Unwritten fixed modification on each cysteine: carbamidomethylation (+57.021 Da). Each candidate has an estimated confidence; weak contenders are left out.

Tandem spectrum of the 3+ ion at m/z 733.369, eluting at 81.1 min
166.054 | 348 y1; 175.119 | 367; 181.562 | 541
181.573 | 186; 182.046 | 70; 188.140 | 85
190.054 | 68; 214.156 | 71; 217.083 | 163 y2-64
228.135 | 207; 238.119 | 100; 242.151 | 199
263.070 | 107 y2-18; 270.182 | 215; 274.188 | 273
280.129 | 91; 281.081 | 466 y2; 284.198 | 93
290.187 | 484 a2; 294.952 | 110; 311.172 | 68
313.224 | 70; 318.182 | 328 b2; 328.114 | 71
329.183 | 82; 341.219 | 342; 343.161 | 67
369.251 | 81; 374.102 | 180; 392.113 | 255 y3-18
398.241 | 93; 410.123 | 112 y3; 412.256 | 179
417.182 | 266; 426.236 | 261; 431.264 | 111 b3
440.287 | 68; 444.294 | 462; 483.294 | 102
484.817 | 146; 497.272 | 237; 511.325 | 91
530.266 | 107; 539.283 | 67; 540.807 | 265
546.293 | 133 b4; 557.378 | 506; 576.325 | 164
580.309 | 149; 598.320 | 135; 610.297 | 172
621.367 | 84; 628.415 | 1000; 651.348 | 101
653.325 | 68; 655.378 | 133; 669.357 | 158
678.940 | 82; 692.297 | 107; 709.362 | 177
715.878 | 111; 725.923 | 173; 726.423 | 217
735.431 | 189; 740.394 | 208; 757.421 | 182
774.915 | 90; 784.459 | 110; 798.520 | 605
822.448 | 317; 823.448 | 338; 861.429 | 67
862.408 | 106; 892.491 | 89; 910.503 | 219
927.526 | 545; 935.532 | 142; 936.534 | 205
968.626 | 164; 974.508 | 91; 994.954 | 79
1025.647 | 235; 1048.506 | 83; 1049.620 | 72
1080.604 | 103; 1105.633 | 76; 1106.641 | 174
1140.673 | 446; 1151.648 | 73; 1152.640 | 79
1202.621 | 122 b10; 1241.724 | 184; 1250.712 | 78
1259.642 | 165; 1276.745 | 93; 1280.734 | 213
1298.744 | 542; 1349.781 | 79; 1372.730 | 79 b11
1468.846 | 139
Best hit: K(ac)FLDGIYVSHK(ac)GFIVEDM(ox)
Match confidence: 40%
Next best: another sequence or form (prob. 60%)
Precursor neutral mass: 2197.085 Da

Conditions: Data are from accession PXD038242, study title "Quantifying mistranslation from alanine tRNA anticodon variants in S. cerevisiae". The sample material stems from Saccharomyces cerevisiae. Sample details: material: cells; medium: medium lacking leucine and uracil. Digested with trypsin. Instrument and fragmentation method: Orbitrap Eclipse, HCD.